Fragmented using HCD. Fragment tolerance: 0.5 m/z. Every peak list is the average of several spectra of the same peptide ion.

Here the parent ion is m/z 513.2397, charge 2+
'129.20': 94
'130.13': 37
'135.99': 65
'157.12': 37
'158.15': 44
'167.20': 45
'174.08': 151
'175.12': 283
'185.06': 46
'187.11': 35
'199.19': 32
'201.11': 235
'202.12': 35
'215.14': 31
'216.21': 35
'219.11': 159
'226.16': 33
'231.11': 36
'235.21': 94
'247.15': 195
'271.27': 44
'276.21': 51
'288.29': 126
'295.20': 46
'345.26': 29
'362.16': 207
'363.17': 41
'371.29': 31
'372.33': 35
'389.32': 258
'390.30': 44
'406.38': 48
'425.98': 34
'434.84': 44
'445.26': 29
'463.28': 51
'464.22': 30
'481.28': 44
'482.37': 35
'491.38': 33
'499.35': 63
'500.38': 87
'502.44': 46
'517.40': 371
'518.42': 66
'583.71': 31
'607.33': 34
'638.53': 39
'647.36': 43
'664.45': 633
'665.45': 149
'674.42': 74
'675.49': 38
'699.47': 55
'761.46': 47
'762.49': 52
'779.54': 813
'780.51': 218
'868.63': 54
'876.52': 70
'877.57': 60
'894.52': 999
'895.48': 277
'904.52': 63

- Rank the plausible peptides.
  * MDDFQTLR 99%

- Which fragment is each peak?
  y7 894.52
y6 779.54
y5 664.45
y4 517.40
y1 175.12
y7 M+1 895.48
y3 389.32
y6 M+1 780.51
b3 362.16
b2 247.15
a2 219.11
y5 M+1 665.45
y2 288.29
y4-NH3 500.38
y7-H2O 876.52
y4 M+1 518.42
y4-H2O 499.35
y6-NH3 762.49
y6-H2O 761.46
y2-NH3 271.27
a4 481.28
y1-NH3 158.15
b3 M+1 363.17
y3-NH3 372.33
y3-H2O 371.29

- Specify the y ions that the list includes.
  y1, y2, y3, y4, y5, y6 and y7.

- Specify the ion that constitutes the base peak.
  The signal at m/z 894.52 is annotated y7: the last 7 residues (DDFQTLR), charge 1+.

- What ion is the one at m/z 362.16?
  m/z 362.16 is due to b3, that is, the first 3 residues (MDD), charge 1+.

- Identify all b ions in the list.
  b2 and b3.